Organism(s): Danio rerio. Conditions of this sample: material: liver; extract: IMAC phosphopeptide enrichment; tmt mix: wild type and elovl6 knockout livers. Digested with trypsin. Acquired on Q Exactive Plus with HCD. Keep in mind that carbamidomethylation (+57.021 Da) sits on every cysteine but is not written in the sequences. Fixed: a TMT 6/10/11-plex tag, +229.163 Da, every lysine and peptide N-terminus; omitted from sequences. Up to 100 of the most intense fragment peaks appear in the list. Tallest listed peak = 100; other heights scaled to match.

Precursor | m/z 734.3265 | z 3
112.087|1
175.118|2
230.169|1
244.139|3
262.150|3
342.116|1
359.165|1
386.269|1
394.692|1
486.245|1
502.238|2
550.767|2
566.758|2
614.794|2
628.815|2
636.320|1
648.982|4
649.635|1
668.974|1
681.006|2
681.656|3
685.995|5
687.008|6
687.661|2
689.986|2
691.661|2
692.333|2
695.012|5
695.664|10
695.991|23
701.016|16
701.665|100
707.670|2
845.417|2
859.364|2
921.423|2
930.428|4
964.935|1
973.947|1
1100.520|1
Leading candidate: RGGGGGGGGEEQSSWRDS(ph)R (75%) / RGGGGGGGGEEQSS(ph)WRDSR (10%)
These differ only in where the modification sits.
Matched peaks for the leading candidate:
mz,ion
112.087,imm(R-NH3)
175.118,y1
230.169,intact tag
244.139,y2-H3PO4
342.116,y2
359.165,y3-H3PO4
386.269,b1
394.692,y6-H3PO4²⁺
486.245,b10²⁺
502.238,y8-H3PO4²⁺
550.767,b11²⁺
566.758,y9-H3PO4²⁺
614.794,b12²⁺
701.665,precursor-H3PO4³⁺
859.364,y18-H3PO4²⁺
921.423,b17-H2O²⁺
930.428,b17²⁺
964.935,b18-H3PO4²⁺
1100.520,b11